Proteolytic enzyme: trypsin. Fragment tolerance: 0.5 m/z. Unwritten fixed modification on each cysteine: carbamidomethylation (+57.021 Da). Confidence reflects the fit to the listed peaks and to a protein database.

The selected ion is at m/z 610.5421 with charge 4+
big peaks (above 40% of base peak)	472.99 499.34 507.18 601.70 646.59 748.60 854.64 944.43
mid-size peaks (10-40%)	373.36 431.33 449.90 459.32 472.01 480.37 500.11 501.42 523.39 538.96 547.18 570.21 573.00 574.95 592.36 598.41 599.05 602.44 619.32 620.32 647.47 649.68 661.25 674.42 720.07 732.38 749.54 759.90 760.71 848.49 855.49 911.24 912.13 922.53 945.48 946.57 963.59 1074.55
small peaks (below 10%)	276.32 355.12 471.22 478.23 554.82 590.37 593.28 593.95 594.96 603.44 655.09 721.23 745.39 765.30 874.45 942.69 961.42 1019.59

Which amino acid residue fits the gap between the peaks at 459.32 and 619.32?
With a residue mass of 160.03, cysteine (C) with carbamidomethylation matches the gap of 160.00.

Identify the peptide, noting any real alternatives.
KLHGDSPYFVM(ox)FGPDICGPGTK
Match probability: 99%
Other possibilities: none in contention

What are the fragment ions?
748.60 is b13(2+), 499.34 is b13(3+), 854.64 is b15(2+), 646.59 is b11(2+), 472.99 is y9(2+), 944.43 is y9, 459.32 is y5, 911.24 is b16(2+), 570.21 is b15(3+), 619.32 is y6, 945.48 is y9 M+1, 720.07 is b12(2+), 573.00 is b10(2+), 501.42 is y10(2+), 661.25 is b17(3+), 449.90 is b8(2+), 523.39 is b9(2+) or a5, 574.95 is y11(2+), 732.38 is y7, 765.30 is b21(3+) or y21-H2O(3+), 1019.59 is b18(2+), 276.32 is b5(2+)

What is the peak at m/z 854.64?
The annotation at m/z 854.64 is b15(2+), which stands for the first 15 residues (KLHGDSPYFVMFGPD), charge 2+.

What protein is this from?
Calreticulin (CGI_10015917, K1Q4S7), residues 220 to 241; number of other genes with the same peptide: 4.

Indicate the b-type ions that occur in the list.
b5, b8, b10, b11, b12, b13, b15, b16, b17 and b18.

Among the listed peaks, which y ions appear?
y5, y6, y7, y9, y10 and y11.